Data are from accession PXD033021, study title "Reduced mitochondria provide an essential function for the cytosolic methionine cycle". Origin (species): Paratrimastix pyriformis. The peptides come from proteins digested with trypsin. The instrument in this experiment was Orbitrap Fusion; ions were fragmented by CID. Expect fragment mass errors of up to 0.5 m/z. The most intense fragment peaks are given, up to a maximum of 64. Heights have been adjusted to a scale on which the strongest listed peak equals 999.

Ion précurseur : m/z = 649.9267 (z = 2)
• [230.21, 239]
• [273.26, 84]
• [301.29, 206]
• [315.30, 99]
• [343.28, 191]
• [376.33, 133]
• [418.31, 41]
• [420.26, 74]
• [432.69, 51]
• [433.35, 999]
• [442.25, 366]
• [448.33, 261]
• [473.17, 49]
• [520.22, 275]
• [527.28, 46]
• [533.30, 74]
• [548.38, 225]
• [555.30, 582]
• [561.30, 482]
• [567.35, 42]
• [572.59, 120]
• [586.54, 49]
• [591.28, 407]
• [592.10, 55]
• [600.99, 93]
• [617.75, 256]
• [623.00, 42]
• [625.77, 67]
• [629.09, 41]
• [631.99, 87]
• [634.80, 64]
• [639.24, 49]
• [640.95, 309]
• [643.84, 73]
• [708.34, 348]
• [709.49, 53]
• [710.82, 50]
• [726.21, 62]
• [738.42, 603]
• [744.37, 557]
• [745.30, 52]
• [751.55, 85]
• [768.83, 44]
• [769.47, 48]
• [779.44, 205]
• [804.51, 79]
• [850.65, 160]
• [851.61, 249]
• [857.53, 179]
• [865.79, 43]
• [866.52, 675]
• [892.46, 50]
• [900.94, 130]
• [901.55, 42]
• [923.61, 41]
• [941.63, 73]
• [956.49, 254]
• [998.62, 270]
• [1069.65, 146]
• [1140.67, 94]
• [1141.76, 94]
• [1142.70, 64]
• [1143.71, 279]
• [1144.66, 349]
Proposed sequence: (+229.16)-IVLPVDGK(+229.16), 99%
Theoretical neutral mass: 1297.8375 Da
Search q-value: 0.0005
Source protein: Phosphoglycerate kinase (PGK, A0SNX2)
Location: 259-266
Precursor neutral mass: 1297.839 Da
Peak annotations: y_1 at 376.33, y_2 at 433.35, y_3 at 548.38, y_5 at 744.37, y_6 at 857.53, y_7 at 956.49, b_1 at 343.28, b_2 at 442.25, b_3 at 555.30, b_5 at 751.55, b_6 at 866.52, b_7 at 923.61, a_1 at 315.30, a_3 at 527.28, parent-H2O^2 at 640.95, y_5+i at 745.30